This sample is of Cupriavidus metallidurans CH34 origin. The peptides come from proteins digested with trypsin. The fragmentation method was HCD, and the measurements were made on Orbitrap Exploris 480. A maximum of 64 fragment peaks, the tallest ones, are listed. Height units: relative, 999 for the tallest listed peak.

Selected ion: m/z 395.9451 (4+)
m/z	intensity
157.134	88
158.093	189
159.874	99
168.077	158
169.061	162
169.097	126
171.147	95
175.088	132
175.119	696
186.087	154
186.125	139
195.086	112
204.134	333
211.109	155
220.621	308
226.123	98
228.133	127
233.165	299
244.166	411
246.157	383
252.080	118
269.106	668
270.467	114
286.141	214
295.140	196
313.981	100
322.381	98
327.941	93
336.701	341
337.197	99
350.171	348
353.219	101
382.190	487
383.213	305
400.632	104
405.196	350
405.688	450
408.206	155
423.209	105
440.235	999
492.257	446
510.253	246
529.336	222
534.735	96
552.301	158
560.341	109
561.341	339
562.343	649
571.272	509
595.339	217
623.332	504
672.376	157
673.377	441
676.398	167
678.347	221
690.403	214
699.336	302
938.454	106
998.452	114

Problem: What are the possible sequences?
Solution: MHILGAMQGAMGHAR
Est. probability: 99%
Close rivals: none close

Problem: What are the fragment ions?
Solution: 175.119 (y1+), 246.157 (y2+), 383.213 (y3+), 440.235 (y4+), 220.621 (y4++), 571.272 (y5+), 286.141 (y5++), 699.336 (y7+), 350.171 (y7++), 269.106 (b2+), 382.190 (b3+), 552.301 (b5+), 623.332 (b6+), 158.093 (y1-NH3+), 423.209 (y4-NH3+), 405.688 (y8-NH3++), 595.339 (a6+), 186.087 (internal QG), 195.086 (internal GH)

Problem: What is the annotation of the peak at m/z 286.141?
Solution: m/z 286.141 corresponds to y5++, i.e. the last 5 residues (MGHAR), charge 2+.

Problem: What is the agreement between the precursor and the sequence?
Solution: theoretical_mz=395.9456; error=-1.3 ppm.

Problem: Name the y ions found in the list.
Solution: y1, y2, y3, y4, y5 and y7.

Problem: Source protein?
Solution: Polyribonucleotide nucleotidyltransferase (pnp, Q1LPW7), residues 533 to 547.